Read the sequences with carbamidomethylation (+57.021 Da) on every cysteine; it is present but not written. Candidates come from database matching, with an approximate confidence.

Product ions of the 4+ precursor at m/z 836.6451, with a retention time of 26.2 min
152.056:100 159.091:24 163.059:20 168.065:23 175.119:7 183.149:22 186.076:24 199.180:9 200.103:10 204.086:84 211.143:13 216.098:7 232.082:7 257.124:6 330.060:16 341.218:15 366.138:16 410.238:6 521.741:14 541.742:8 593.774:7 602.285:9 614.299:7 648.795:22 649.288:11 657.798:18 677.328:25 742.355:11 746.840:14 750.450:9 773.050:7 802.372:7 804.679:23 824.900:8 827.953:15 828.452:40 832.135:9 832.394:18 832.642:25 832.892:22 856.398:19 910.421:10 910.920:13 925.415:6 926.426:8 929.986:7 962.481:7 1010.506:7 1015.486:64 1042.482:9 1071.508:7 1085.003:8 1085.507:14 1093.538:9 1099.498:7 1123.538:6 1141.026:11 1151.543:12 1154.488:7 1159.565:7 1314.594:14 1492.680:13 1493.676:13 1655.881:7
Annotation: 925.415 -> y8, 1154.488 -> y11, 1492.680 -> y14, 746.840 -> y14²⁺, 910.421 -> y17²⁺, 1015.486 -> y19²⁺, 677.328 -> y19³⁺, 1151.543 -> y22²⁺, 614.299 -> b5, 742.355 -> b6, 856.398 -> b7, 1042.482 -> b8, 521.741 -> b8²⁺, 1099.498 -> b9, 593.774 -> b10²⁺, 1314.594 -> b11, 657.798 -> b11²⁺, 257.124 -> y4-NH3²⁺, 541.742 -> b9-NH3²⁺, 648.795 -> b11-H2O²⁺, 649.288 -> b11-NH3²⁺, 1071.508 -> a9, 832.135 -> prec-H2O⁴⁺, 832.394 -> prec-NH3⁴⁺, 410.238 -> int QPIA, 159.091 -> imm W, 832.642 -> prec-NH3⁴⁺+i, 832.892 -> prec-NH3⁴⁺+2i, 910.920 -> y17²⁺+i, 1493.676 -> y14+i
First choice: RQTNNQNWGSQPIAQQPLQGGDHSGNYGYK (confidence 90%)
Modified residues: none; Calculated mass: 3342.5515 Da; Share of listed intensity explained: 43%; Observed mass: 3342.551 Da

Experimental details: Protein digestion was performed with trypsin. Fragmentation mode: HCD.